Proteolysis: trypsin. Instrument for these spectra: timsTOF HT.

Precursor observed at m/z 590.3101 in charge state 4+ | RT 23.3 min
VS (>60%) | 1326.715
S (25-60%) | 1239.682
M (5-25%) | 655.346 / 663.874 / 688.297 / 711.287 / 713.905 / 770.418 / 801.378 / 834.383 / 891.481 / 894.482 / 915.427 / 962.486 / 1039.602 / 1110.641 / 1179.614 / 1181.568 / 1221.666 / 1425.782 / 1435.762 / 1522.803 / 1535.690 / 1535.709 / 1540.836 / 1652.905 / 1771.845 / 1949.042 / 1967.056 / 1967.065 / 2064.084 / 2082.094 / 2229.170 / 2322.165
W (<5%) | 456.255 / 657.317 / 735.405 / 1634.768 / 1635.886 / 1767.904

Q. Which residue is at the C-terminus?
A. The residue is arginine (R).

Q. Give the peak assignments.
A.
1326.715 y11
1239.682 y10
1110.641 y9
2082.094 y18
1425.782 y12
1652.905 y14
2064.084 y18-18
801.378 b7-18
1221.666 y10-18
891.481 y15^2+
1179.614 parent^2+
688.297 b6-18
2229.170 y19
1967.065 y17
1039.602 y8
655.346 y11-17^2+
1949.042 y17-18
770.418 y13^2+
1522.803 y13-17
894.482 y7-17
915.427 b8-18
456.255 y7^2+
1635.886 y14-17

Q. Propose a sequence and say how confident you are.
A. EFN[Deamidated]GKELNVSEAKPREEKPR, probability 0.90